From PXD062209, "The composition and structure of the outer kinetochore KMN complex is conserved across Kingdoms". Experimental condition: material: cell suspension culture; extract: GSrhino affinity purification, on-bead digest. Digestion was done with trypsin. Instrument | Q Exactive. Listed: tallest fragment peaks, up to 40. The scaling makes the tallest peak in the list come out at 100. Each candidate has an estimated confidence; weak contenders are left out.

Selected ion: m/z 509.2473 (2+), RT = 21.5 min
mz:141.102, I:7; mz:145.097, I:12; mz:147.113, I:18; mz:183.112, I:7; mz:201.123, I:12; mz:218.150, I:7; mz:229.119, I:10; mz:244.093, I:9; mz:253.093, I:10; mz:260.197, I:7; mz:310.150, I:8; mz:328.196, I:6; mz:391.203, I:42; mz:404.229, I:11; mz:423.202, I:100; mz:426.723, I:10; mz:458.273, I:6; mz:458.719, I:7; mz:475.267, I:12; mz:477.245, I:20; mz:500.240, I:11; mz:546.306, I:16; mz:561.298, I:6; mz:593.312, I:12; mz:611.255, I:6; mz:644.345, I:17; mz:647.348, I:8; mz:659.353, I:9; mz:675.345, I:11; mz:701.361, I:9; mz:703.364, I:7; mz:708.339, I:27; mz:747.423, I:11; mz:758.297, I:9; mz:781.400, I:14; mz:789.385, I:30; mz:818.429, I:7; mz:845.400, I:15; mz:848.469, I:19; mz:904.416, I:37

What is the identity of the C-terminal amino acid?
It is lysine (K).

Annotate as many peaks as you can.
147.113: y1 +K, 260.197: y2 +I, 593.312: y4 +WM[Oxidation], 708.339: y5 +D, 845.400: y6 +H, 423.202: y6(2+), 458.719: y7(2+) +A, 310.150: b3 +TAH, 611.255: b5 +DW, 758.297: b6 +M[Oxidation], 644.345: y5-CH4SO, 781.400: y6-CH4SO, 391.203: y6-CH4SO(2+), 426.723: y7-CH4SO(2+), 145.097: a2, 477.245: precursor-CH4SO(2+), 500.240: precursor-H2O(2+)

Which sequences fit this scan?
TAHDWM[Oxidation]IK [very likely]
Looks chimeric with: LDNEAAWAK [z=2] - 218.150: y2, 229.119: b2, 404.229: y3, 475.267: y4, 546.306: y5, 675.345: y6, 789.385: y7, 904.416: y8